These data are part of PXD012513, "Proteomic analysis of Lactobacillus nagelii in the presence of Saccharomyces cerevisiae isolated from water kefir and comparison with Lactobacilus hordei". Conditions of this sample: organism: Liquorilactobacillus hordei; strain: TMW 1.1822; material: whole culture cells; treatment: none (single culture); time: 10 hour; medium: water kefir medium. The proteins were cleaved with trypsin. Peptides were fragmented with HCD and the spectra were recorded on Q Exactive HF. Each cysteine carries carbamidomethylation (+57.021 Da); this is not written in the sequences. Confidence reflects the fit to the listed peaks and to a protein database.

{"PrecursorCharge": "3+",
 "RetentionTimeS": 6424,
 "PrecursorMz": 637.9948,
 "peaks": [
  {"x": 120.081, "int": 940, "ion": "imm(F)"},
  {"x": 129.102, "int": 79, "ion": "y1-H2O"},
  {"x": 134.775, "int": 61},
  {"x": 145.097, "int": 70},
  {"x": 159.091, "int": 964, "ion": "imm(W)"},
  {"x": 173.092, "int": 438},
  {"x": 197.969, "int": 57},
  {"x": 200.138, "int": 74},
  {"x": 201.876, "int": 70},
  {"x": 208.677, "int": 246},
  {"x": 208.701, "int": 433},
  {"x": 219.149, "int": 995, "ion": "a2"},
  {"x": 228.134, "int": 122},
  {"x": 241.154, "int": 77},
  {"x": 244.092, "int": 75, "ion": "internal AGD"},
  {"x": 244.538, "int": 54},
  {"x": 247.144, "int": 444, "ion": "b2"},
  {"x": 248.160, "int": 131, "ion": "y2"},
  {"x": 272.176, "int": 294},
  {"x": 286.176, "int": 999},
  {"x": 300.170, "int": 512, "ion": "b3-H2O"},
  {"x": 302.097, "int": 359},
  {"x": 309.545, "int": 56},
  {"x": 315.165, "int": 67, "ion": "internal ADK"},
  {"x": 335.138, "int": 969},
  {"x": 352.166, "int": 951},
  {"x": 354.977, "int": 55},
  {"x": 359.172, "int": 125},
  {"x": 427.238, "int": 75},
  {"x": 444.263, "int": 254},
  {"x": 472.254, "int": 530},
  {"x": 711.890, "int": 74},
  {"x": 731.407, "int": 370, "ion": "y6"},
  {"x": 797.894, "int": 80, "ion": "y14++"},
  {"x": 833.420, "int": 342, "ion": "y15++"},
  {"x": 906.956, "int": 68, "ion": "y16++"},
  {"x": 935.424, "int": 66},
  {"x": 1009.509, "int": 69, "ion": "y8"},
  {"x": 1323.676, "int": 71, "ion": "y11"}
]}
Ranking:
1. VFAGDVADKFMPSWLTK [very likely, 90%]
Modified residues: none | Theoretical neutral mass: 1910.9601 Da | Error: +1.3 ppm | Matched intensity: 44% | Cleavages seen: 7 of 16 | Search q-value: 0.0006 | Species: Liquorilactobacillus hordei